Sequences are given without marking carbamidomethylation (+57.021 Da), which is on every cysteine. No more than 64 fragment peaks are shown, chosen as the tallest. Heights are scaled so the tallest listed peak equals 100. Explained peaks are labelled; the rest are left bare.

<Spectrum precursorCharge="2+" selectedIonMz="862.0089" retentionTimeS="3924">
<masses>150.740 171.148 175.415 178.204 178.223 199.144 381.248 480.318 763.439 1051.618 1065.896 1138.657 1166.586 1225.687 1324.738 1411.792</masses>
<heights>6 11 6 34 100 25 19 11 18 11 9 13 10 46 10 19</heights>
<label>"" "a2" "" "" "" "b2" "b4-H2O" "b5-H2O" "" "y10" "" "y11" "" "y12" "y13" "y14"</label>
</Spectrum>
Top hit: VVLSVSSGGQHTVLLVK (90%)
Elemental formula: C77H135N21O23
Error: -0.4 ppm
Share of listed intensity explained: 47%
Cleavages seen: 6 of 16
Source protein: Regulator of chromosome condensation (RCC1, P18754)
Location: 400-416
Neutral mass: 1722.003 Da
Order not fixed by the main ion series: G8-K17

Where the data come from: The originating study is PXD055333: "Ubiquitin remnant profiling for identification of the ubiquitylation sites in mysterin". Sample species: Homo sapiens. Sample conditions: strain: HEK293T; material: cells; genotype: mysterin RING finger mutant (H4014N) overexpression; extract: K-ε-GG ubiquitin remnant peptide enrichment. Proteins were proteolysed with trypsin. MS/MS on Orbitrap Fusion Lumos, fragmentation by HCD.